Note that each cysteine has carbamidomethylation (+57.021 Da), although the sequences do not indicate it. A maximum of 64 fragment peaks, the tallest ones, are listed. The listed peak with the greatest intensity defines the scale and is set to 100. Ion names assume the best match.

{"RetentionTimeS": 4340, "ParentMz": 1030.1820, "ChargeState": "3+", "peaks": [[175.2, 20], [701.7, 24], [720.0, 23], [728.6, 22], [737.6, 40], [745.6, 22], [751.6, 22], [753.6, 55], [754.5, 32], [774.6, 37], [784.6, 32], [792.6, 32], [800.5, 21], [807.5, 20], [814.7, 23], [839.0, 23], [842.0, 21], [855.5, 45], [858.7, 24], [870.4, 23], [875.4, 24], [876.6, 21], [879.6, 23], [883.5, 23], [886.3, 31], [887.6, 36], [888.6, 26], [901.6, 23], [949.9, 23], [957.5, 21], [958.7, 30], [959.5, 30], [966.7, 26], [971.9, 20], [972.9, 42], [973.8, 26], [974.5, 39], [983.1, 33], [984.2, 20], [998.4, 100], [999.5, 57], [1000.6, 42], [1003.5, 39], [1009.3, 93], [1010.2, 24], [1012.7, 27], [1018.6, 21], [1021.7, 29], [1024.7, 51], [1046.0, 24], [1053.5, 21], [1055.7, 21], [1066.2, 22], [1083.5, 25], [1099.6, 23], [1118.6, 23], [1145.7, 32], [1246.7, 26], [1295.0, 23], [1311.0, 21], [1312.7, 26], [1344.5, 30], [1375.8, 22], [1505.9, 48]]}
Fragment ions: 774.6 y7; 887.6 y8 +L; 958.7 y9 +A; 1505.9 y14; 753.6 y14^2; 972.9 y18^2; 1046.0 y19^2 +M(ox); 1344.5 y25^2; 983.1 y28^3 +STA; 998.4 b11; 1145.7 b12 +M(ox); 792.6 b16^2; 1066.2 b21^2; 1012.7 y10-NH3; 1021.7 b20-H2O^2; 999.5 b11+i
Peptide: AASTASGSVEHM(ox)PQNVPEHLAALGTNLLEK
Reliability: good
Chemical formula: C131H214N38O46S
Theoretical neutral mass: 3087.5295 Da
Bonds covered: 8 of 29
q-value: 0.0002
Source protein: Uncharacterized protein (TGME49_308860, A0A125YYN9)
Residues: 582-611
Taxon: Toxoplasma gondii
Precursor neutral mass: 3087.524 Da

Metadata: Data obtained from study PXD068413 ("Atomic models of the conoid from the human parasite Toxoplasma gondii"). Species of origin: Toxoplasma gondii. The digesting enzyme was trypsin. Instrument | Orbitrap Eclipse. The fragment scans are low resolution (about ±0.5 m/z).